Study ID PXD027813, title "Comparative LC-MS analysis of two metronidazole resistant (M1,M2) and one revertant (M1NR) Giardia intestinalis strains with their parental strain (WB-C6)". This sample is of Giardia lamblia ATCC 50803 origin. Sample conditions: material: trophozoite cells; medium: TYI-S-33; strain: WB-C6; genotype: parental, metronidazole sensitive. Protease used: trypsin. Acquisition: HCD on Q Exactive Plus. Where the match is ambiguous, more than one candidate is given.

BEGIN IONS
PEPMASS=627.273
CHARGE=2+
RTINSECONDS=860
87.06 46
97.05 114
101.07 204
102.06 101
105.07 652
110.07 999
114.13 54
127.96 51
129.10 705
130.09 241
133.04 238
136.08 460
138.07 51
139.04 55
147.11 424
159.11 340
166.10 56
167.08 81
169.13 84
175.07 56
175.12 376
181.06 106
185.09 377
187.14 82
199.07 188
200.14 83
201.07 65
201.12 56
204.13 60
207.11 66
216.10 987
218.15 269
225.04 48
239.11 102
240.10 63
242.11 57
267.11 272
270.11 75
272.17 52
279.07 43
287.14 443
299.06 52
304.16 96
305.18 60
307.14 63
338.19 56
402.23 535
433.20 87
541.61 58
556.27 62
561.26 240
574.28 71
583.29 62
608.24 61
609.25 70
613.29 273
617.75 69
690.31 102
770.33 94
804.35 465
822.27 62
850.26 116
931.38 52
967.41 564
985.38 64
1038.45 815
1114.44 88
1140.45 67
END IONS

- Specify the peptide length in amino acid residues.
  A total of 10 residues.

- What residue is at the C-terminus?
  R, that is, arginine.

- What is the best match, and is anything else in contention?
  - SQAYNEQEER | near certain

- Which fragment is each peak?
  Imm-N at 87.06 | Imm-Q at 101.07 | Imm-E at 102.06 | Imm-Y at 136.08 | y1 at 175.12 | b2-NH3 at 199.07 | b2 at 216.10 | b3-NH3 at 270.11 | b3 at 287.14 | y2 at 304.16 | y3 at 433.20 | y4 at 561.26 | y5 at 690.31 | y6 at 804.35 | y7 at 967.41 | y8 at 1038.45

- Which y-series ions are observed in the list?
  y1, y2, y3, y4, y5, y6, y7 and y8.

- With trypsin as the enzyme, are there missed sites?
  None were missed.

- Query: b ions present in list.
  b2 and b3.

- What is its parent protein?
  Ankyrin repeat protein 3 (GL50803_0093294, A0A644F8Z4, Giardia intestinalis), residues 3162 to 3171.